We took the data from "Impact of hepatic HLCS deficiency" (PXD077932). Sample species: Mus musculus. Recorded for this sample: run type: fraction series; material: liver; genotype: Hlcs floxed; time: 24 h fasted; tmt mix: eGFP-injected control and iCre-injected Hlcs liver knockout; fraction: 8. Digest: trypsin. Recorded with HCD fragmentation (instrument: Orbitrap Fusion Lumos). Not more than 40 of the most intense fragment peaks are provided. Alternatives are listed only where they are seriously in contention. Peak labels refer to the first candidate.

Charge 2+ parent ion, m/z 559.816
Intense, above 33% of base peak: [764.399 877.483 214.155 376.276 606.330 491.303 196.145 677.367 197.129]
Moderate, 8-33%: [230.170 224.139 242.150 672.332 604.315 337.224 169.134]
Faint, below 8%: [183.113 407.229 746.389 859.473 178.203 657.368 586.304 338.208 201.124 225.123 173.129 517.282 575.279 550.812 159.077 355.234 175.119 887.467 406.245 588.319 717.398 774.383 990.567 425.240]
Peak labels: 376.276 y(1) +K[+229.1629], 491.303 y(2) +D, 606.330 y(3) +D, 677.367 y(4) +A, 764.399 y(5) +S, 877.483 y(6) +L, 990.567 y(7) +I, 242.150 b(2) +QI, 355.234 b(3) +L, 588.319 y(3)-18, 746.389 y(5)-18, 859.473 y(6)-18, 224.139 b(2)-18, 225.123 b(2)-17, 337.224 b(3)-18, 338.208 b(3)-17, 425.240 b(4)-17, 214.155 a(2), 550.812 precursor-18^2, 159.077 int SA, 173.129 int LS-28, 183.113 int LS-18, 201.124 int LS, 230.170 cleaved tag
Matches: {"QILSADDK[+229.1629]": "almost certain, 99%"}
PTMs: a TMT 6/10/11-plex tag on K8 | Calculated monoisotopic mass: 1117.6182 Da | Explained intensity: 79% | Bond coverage: 7 of 7 | Protein match: Serine-threonine kinase receptor-associated protein (Strap, Q9Z1Z2) | Position in protein: 157-164 | Organism: Mus musculus | Observed mass: 1117.617 Da